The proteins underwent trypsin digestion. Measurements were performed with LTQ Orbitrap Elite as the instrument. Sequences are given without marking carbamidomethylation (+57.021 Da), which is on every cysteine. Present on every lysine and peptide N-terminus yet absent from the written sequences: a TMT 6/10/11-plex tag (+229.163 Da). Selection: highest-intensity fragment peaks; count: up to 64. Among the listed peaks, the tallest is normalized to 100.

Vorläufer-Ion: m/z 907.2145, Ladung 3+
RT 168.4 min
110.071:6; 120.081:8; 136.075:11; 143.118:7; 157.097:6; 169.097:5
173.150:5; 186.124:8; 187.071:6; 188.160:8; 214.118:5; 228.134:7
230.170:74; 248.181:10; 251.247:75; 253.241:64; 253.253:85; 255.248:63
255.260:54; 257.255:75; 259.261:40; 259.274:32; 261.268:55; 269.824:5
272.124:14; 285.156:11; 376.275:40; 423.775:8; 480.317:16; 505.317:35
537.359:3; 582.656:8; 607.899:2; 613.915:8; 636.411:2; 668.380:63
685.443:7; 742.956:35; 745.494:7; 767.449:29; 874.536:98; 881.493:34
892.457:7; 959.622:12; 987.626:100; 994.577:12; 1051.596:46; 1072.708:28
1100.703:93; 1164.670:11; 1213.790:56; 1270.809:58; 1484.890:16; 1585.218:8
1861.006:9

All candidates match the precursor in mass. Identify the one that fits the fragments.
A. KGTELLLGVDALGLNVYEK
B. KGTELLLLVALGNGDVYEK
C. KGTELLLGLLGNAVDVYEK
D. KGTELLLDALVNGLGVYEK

(A)

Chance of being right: 99%
What each peak is: immonium Y (136.075); internal GV (157.097); internal NV-CO (186.124); internal DA (187.071); internal NV (214.118); internal LN (228.134); intact tag (230.170); internal GVD (272.124); internal GLN (285.156); y1 (376.275); y2 (505.317); y3 (668.380); b9^2 (685.443); b10^2 (742.956); b3 (745.494); y4 (767.449); b4 (874.536); y5 (881.493); a5 (959.622); b5 (987.626); y6 (994.577); y7 (1051.596); a6 (1072.708); b6 (1100.703); y8 (1164.670); b7 (1213.790); b8 (1270.809)